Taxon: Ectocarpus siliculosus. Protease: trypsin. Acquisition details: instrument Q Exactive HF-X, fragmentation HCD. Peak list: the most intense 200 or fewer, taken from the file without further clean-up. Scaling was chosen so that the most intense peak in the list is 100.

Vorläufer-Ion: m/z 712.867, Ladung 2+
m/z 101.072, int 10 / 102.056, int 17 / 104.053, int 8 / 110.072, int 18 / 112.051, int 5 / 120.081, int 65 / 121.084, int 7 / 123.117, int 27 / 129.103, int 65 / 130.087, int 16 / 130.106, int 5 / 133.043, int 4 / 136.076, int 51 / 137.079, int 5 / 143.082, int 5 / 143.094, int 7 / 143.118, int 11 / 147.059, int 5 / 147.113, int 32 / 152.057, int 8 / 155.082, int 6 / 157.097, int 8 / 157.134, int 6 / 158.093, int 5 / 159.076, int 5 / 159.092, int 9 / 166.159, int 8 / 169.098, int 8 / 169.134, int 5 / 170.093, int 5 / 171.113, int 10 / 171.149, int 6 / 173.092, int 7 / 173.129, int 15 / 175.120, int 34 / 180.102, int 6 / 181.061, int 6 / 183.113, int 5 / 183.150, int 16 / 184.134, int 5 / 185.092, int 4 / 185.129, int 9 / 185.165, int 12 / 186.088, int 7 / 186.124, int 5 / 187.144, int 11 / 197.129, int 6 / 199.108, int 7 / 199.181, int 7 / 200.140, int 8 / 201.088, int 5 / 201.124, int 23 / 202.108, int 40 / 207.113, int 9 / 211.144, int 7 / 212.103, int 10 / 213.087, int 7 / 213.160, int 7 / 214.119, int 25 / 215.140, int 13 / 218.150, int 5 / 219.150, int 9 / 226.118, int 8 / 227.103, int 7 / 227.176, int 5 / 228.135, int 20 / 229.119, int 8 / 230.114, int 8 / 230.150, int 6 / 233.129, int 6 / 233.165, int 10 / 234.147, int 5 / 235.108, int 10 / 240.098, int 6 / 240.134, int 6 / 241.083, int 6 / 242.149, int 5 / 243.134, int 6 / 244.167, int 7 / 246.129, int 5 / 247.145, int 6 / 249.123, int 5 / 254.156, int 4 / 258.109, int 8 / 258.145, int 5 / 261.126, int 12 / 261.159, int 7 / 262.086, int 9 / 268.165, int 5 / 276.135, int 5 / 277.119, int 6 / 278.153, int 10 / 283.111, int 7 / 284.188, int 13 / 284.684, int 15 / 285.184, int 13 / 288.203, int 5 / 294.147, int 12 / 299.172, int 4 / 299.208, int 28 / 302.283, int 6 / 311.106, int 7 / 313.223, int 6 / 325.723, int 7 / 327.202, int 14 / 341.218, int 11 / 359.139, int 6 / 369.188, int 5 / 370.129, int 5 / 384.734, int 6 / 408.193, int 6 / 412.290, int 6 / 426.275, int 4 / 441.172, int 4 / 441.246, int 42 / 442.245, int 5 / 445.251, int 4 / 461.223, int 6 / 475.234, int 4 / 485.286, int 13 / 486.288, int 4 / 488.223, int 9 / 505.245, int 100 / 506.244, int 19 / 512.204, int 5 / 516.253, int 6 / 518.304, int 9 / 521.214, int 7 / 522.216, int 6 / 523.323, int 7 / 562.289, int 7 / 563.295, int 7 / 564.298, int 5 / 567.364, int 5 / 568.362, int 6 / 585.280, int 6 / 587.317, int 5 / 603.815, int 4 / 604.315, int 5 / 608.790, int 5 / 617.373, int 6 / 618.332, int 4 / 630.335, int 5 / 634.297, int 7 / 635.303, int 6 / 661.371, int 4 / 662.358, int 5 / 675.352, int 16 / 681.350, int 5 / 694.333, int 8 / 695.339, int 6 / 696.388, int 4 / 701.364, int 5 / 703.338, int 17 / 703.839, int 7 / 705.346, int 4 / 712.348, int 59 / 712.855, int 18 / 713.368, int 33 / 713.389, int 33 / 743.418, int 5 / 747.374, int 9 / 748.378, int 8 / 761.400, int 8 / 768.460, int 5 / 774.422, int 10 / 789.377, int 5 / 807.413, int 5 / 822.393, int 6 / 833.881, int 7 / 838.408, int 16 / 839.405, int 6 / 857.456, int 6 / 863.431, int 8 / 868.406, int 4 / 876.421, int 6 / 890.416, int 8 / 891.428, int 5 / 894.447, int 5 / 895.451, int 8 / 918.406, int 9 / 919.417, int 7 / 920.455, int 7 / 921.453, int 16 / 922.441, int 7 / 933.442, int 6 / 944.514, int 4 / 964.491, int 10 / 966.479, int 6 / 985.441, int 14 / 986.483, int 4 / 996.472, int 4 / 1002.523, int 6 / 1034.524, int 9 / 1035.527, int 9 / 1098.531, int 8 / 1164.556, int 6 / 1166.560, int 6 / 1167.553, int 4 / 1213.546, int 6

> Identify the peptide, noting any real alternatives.
  VGGLLM(+15.99)YGIPNM(+15.99)K | 99%

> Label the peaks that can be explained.
505.245 -> y4, 129.103 -> a2, 136.076 -> Y immonium, 441.246 -> y4-CH4SO, 147.113 -> y1, 299.208 -> a4, 214.119 -> b3, 228.135 -> int(GGL), 506.244 -> y4 isotope, 675.352 -> y6, 921.453 -> y8-CH4SO, 130.087 -> y1-NH3, 838.408 -> y7, 327.202 -> b4, 985.441 -> y8, 294.147 -> y2, 341.218 -> int(GGLL), 488.223 -> y4-NH3, 1098.531 -> y9, 157.097 -> b2, 104.053 -> M immonium, 523.323 -> b6-CH4SO, 359.139 -> int(PNM(+15.99)), 230.150 -> y2-CH4SO, 277.119 -> y2-NH3, 839.405 -> y7 isotope, 408.193 -> y3, 276.135 -> y2-H2O, 130.106 -> a2 isotope, 268.165 -> int(GIP), 807.413 -> b8, 137.079 -> Y immonium isotope, 587.317 -> b6, 186.124 -> a3, 618.332 -> y5

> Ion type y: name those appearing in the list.
y1, y2, y3, y4, y5, y6, y7, y8 and y9.